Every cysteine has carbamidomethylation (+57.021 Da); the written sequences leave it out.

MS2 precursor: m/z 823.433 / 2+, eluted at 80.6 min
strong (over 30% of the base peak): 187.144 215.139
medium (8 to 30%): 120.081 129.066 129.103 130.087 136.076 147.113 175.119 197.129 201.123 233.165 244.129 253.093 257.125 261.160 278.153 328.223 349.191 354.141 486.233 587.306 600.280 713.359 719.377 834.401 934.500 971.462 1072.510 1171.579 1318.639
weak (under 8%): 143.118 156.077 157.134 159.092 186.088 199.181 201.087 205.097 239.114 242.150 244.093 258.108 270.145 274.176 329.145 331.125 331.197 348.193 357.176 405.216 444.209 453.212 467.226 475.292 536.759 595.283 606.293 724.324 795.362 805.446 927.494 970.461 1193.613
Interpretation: TIIFVTHDIQEAMK
Certainty: secure
Theoretical neutral mass: 1644.8545 Da; Matched intensity: 69%; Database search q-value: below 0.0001; Precursor neutral mass: 1644.851 Da; Order not shown by the fragments: T1-I2, Q10-E11
Annotation: 147.113 is y1+ | 278.153 is y2+ | 349.191 is y3+ | 606.293 is y5+ | 719.377 is y6+ | 834.401 is y7+ | 971.462 is y8+ | 486.233 is y8++ | 1072.510 is y9+ | 536.759 is y9++ | 1171.579 is y10+ | 1318.639 is y11+ | 215.139 is b2+ | 328.223 is b3+ | 475.292 is b4+ | 927.494 is b8+ | 129.103 is y1-H2O+ | 130.087 is y1-NH3+ | 197.129 is b2-H2O+ | 187.144 is a2+ | 201.087 is internal EA | 201.123 is internal VT | 233.165 is internal IF-CO | 239.114 is internal TH | 242.150 is internal IQ | 253.093 is internal HD | 258.108 is internal QE | 261.160 is internal IF | 329.145 is internal QEA | 348.193 is internal FVT | 354.141 is internal THD | 357.176 is internal DIQ | 453.212 is internal VTHD | 467.226 is internal THDI | 120.081 is imm. F

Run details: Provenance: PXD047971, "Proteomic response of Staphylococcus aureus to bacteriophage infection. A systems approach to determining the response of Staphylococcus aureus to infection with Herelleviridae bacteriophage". Derived from Staphylococcus aureus. Experimental condition: strain: SA191REV (sequence type 239); material: cells; medium: LB. Digestion enzyme: trypsin. Spectra were acquired on Q Exactive HF.